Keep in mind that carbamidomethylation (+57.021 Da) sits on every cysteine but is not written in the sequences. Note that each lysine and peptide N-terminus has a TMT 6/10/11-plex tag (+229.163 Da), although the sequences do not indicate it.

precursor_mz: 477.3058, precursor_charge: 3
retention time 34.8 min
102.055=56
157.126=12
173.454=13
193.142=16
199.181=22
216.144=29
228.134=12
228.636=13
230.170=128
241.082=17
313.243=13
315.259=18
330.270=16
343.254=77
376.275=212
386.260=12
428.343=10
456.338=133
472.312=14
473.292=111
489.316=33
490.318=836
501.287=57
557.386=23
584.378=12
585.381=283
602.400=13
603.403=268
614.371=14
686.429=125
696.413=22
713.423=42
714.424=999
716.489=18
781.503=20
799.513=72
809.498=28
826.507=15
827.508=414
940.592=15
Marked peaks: 376.275 y1 +K, 490.318 y2 +N, 603.403 y3 +L, 716.489 y4 +L, 343.254 b1 +L, 456.338 b2 +L, 585.381 b3 +E, 714.424 b4 +E, 827.508 b5 +L, 940.592 b6 +L, 473.292 y2-NH3, 696.413 b4-H2O, 809.498 b5-H2O, 315.259 a1, 428.343 a2, 557.386 a3, 686.429 a4, 799.513 a5, 228.134 internal LN, 102.055 E immonium, 230.170 whole tag
Best hit: LLEELLNK 99%
Mods: only the fixed ones
Molecular formula: C60[13C]8H118N12[15N]2O18
Monoisotopic mass: 1428.8958 Da
Intensity explained: 91%
Bonds covered: 7 of 7
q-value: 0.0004
Protein: Exocyst complex component 2 (EXOC2, Q96KP1)
Position in protein: 895-902
Measured neutral mass: 1428.896 Da

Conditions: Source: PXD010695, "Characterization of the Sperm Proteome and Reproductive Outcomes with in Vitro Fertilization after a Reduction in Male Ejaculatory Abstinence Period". Source species: Homo sapiens. Recorded for this sample: material: sperm from semen; clinical group: normal. Protease used: trypsin. Fragment spectra were generated by HCD and measured on Orbitrap Fusion.